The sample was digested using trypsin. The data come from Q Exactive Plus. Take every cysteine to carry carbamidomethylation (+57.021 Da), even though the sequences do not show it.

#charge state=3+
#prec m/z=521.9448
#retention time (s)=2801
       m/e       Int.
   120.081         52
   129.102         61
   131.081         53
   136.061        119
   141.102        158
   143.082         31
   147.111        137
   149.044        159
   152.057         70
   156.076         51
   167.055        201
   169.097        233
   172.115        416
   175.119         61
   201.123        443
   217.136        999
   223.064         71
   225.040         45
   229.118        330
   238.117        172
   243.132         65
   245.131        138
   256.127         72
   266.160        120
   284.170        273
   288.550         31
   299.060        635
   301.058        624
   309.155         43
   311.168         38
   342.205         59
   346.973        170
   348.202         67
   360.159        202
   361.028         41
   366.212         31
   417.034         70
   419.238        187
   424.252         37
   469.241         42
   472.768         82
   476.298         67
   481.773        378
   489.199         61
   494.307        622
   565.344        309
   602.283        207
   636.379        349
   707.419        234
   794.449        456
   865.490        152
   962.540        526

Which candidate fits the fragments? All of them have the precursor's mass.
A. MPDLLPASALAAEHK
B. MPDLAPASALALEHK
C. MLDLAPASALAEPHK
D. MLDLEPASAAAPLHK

Answer: D

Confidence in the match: confident, 99%
Explained peaks:
ion	m/z
y1-H2O	129.102
internal PA-CO	141.102
internal AA	143.082
y1	147.111
internal PA	169.097
internal LD-CO	201.123
a2	217.136
internal LD	229.118
internal PAS-H2O	238.117
internal LE	243.132
b2	245.131
internal PAS	256.127
y2-H2O	266.160
y2	284.170
internal AAAP	311.168
internal PLH	348.202
b3	360.159
internal APLH	419.238
internal PASAAA	469.241
y10-H2O^2	472.768
y4-H2O	476.298
y10^2	481.773
y4	494.307
y5	565.344
b5	602.283
y6	636.379
y7	707.419
y8	794.449
y9	865.490
y10	962.540